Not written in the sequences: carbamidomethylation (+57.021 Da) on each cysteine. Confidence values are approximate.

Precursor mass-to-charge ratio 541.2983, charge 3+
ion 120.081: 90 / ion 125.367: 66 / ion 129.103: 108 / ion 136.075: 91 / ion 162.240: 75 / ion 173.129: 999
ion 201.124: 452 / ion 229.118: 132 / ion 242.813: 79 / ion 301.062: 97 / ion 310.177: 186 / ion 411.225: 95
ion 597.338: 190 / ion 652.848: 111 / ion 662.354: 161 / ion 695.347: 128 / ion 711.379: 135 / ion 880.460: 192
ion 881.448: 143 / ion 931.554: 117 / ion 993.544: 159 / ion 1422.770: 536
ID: SLVESILGKAQADYK, probable
Monoisotopic mass: 1620.8723 Da
Error: +0.5 ppm
Intensity explained: 69%
Bond coverage: 6 of 14
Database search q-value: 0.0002
Species: Trichoplusia ni
Precursor neutral mass: 1620.873 Da
Assignments: 129.10 y(1)-H2O; 136.08 Y immonium; 173.13 a(2); 201.12 b(2); 229.12 internal VE; 310.18 y(2); 411.23 b(4)-H2O; 597.34 y(11) 2+; 652.85 y(12)-H2O 2+; 695.35 y(6); 711.38 y(13) 2+; 880.46 y(8); 993.54 y(9)

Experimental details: Species in the dataset: Spodoptera frugiperda and Trichoplusia ni. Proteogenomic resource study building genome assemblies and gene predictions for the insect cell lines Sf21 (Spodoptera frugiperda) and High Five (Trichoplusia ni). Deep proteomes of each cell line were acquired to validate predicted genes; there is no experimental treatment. Experimental condition: strain: High Five; material: cells; extract: tryptic peptides, high pH reversed-phase prefractionated; method: MaxQuant Andromeda peak list, HCD FTMS. Digestion of the proteins employed trypsin. Fragments with a clear isotope pattern were recalculated as singly charged ions.